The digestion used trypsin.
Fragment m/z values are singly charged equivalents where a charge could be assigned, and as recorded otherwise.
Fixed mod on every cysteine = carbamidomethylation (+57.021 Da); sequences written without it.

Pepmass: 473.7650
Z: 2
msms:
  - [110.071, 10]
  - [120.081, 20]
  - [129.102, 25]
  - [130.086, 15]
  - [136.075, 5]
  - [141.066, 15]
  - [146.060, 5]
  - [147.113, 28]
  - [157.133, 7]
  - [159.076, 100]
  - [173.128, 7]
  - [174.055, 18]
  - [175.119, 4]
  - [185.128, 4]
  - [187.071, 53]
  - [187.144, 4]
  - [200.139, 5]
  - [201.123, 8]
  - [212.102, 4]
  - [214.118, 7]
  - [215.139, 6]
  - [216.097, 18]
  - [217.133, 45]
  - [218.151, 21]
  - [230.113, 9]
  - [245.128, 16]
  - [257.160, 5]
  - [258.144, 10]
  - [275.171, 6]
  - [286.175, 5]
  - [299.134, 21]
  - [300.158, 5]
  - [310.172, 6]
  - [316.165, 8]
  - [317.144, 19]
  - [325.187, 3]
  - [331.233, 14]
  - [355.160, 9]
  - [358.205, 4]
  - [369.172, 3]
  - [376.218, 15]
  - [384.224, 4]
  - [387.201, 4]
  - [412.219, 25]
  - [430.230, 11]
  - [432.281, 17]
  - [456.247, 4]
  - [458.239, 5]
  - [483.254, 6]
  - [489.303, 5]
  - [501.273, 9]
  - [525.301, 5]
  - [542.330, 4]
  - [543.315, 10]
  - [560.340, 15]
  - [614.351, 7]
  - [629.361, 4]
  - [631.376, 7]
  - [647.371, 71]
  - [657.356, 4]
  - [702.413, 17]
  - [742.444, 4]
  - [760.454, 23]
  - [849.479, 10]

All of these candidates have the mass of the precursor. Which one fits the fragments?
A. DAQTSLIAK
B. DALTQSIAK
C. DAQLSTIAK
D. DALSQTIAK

Answer: D
Matched b and y ions stand at 5 for A, 7 for B, 6 for C and 9 for D.

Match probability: 99%
Fragment matches: 129.10 [y1-H2O], 130.09 [y1-NH3], 147.11 [y1], 157.13 [int AL-CO], 159.08 [a2], 185.13 [int AL], 187.07 [b2], 187.14 [int TI-CO], 200.14 [y2-H2O], 201.12 [y2-NH3], 212.10 [int QT-H2O], 215.14 [int TI], 216.10 [int SQ], 218.15 [y2], 230.11 [int QT], 286.18 [int TIA], 299.13 [int SQT-H2O], 300.16 [b3], 317.14 [int SQT], 331.23 [y3], 369.17 [b4-H2O], 430.23 [int LSQT], 432.28 [y4], 542.33 [y5-H2O], 543.32 [y5-NH3], 560.34 [y5], 629.36 [y6-H2O], 647.37 [y6], 742.44 [y7-H2O], 760.45 [y7]